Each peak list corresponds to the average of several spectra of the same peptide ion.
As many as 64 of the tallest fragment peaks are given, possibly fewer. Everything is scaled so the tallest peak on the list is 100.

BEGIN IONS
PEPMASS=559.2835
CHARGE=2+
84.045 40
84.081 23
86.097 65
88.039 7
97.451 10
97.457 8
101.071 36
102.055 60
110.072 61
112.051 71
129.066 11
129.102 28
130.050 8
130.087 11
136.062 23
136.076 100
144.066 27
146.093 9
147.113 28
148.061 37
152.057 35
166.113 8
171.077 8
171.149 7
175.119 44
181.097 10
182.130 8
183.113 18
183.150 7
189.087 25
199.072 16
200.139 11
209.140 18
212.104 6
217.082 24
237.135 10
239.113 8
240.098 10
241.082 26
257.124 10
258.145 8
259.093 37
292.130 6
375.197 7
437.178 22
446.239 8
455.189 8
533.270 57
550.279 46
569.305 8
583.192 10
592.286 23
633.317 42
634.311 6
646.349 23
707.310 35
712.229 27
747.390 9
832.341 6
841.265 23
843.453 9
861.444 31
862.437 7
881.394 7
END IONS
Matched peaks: y1 175.119 | y3 375.197 | y4 446.239 | y5 533.270 | y6 646.349 | y7 747.390 | y8 861.444 | b2 257.124 | y8-H2O 843.453 | b2-H2O 239.113 | b2-NH3 240.098 | b4-NH3 455.189 | a1 101.071 | p-H2O^2 550.279 | imm(E-H2O) 84.045 | imm(L/I) 86.097 | imm(E) 102.055 | y8 iso1 862.437
Leading candidate: QQNTLSAAER
Reliability: 0.99
Mods: none | Chemical formula: C44H76N16O18 | Calculated mass: 1116.5523 Da | Cleavages seen: 7 of 9 | From protein: Bacteriophage adsorption protein A (nfrA, P31600) | Location: 213-222 | Organism: Escherichia coli

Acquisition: This one is from Escherichia coli. The peptide ions were fragmented by HCD.